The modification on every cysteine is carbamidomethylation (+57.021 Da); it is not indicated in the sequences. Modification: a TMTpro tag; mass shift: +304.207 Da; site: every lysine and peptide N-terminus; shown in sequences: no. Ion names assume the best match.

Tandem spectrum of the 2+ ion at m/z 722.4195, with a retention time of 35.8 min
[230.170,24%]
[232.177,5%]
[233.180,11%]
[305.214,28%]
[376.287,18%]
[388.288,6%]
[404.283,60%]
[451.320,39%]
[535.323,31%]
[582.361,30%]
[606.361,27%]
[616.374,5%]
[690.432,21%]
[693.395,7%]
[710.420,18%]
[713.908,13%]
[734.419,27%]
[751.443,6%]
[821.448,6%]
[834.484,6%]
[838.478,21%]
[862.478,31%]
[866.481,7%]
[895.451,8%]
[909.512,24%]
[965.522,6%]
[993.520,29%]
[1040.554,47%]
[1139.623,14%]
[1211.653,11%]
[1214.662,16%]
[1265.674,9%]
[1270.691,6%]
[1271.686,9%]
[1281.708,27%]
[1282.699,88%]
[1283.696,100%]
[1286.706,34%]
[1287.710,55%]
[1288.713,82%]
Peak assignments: 451.320 y1; 582.361 y2; 710.420 y3; 838.478 y4; 909.512 y5; 1040.554 y6; 404.283 b1; 535.323 b2; 606.361 b3; 734.419 b4; 862.478 b5; 993.520 b6; 693.395 y3-NH3; 821.448 y4-NH3; 376.287 a1; 834.484 a5; 965.522 a6; 713.908 precursor-NH3^2+; 305.214 intact tag
Peptide: VMAQQMK
P(correct): 0.99
Mods: only the fixed ones; Elemental formula: C50[13C]14H112N12[15N]4O16S2; Theoretical neutral mass: 1442.8235 Da; Mass error: +0.7 ppm; Intensity explained: 46%; Protein: Inactive phospholipase C-like protein 1 (Plcl1, Q3USB7); Observed mass: 1442.824 Da

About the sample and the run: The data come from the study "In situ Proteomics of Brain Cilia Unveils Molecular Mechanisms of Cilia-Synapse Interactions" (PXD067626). Sample source (organism): Mus musculus. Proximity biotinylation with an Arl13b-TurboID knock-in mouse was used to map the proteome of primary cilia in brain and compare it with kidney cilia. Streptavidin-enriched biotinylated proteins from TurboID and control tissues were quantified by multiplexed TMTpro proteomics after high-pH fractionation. Recorded for this sample: extract: streptavidin-enriched biotinylated proteins; fraction: fraction 9. Digestion enzyme: trypsin. The experiment used HCD for fragmentation.